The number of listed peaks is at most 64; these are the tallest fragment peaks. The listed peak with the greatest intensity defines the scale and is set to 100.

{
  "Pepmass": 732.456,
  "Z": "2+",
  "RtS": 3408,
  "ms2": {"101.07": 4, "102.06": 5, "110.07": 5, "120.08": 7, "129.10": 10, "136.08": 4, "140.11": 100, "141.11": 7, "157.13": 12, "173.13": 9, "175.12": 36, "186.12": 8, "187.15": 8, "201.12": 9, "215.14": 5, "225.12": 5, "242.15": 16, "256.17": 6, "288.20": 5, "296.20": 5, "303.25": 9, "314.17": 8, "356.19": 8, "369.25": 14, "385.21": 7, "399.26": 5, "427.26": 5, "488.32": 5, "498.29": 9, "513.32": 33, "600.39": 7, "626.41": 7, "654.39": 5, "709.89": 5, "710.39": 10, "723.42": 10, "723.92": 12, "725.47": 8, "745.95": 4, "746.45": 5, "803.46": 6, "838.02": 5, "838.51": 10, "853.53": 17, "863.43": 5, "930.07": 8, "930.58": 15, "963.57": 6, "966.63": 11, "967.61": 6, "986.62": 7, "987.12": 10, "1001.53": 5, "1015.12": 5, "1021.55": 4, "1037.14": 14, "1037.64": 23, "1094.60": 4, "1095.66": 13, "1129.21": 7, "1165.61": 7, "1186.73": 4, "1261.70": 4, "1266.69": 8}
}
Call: IAK[Propionyl]EIQVIPLQR
Confidence: strong, 90%
Other possibilities: none found
Formula: C67H118N18O18; Taxon: Homo sapiens; Residues the ladder does not order: I1-K3, P9-Q11
Matched peaks:
101.07: immonium Q
102.06: immonium E
157.13: a2+
175.12: y1+
369.25: b3+
385.21: internal AK[Propionyl]E
427.26: internal K[Propionyl]EI
498.29: b4+
513.32: y4+
626.41: y5+
725.47: y6+
838.51: b7+
853.53: y7+
1095.66: y9+

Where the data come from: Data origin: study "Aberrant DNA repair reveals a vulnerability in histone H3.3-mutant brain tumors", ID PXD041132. Organism: Homo sapiens. Total extracts run on SDS-PAGE; histone and SNAP-H3.3 bands excised, propionylated, trypsin digested, C8 StageTip cleaned; C18 nanoLC 50-min gradient, Q Exactive HF DDA top10. Experimental condition: strain: U2OS; material: cells (histone gel bands from total extract). Protein digestion was performed with trypsin. Mass spectrometer: Q Exactive HF. Fragmentation method: HCD.